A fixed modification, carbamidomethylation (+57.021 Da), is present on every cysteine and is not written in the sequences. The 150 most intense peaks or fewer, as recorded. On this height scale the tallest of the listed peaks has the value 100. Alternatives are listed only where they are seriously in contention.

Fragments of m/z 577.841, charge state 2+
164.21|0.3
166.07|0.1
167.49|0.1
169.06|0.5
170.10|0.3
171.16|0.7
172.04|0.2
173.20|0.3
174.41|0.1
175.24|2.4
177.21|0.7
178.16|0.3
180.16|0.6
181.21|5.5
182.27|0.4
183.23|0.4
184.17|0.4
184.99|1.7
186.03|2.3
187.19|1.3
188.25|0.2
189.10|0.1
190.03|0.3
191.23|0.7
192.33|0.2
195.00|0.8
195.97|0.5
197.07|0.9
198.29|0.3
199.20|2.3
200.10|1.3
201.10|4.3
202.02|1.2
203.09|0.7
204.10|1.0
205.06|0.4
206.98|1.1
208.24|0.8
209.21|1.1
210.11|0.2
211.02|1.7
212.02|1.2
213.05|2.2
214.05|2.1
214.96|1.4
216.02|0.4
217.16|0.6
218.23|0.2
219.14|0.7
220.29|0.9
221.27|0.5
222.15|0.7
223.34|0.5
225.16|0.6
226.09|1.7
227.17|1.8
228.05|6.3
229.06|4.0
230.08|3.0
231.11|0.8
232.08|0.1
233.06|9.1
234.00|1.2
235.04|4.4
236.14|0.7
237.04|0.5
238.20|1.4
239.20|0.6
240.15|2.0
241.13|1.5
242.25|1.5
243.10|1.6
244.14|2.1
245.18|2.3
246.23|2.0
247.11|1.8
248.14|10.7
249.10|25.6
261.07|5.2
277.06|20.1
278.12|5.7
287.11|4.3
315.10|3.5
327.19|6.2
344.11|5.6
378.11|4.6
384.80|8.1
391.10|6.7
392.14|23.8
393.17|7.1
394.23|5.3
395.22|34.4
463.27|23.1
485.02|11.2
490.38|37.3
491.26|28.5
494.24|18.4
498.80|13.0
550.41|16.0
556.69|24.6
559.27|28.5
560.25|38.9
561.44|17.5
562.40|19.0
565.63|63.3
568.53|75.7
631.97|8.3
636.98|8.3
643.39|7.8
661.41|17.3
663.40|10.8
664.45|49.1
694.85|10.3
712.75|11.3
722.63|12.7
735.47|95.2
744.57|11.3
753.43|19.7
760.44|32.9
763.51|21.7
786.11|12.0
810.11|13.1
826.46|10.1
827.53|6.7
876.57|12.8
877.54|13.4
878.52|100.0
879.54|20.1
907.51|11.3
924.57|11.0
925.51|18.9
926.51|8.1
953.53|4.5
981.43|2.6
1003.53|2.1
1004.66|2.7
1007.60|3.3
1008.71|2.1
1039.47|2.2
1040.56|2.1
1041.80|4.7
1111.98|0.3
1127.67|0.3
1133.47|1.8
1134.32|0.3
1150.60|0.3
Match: LYDVVAVFPK[+4.0251]
Match probability: 0.99
Formula: C57H83[2H]4N11O14; Monoisotopic mass: 1153.6685 Da; Matched intensity: 42%; Bonds covered: 7 of 9; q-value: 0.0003; Protein match: Ribonuclease P protein subunit p30 (RPP30, P78346); Taxon: Homo sapiens
Fragment annotation: y2 (248.14), a2 (249.10), b2 (277.06), b3 (392.14), b3 M+1 (393.17), y3 (395.22), a4 (463.27), b4 (491.26), y4 (494.24), prec-H2O(2+) (568.53), b6-H2O (643.39), b6 (661.41), y6 (664.45), b7 (760.44), y7 (763.51), y8 (878.52), y8 M+1 (879.54), b8 (907.51), b9 (1004.66)

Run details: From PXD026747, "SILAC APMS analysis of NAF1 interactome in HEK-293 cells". The sample was prepared from Homo sapiens. Recorded for this sample: strain: Flp-In T-REx 293; material: cells; time: 3 h induction. Enzyme used for proteolysis: trypsin. Data were collected on LTQ Orbitrap Elite. Expect fragment mass errors of up to 0.5 m/z.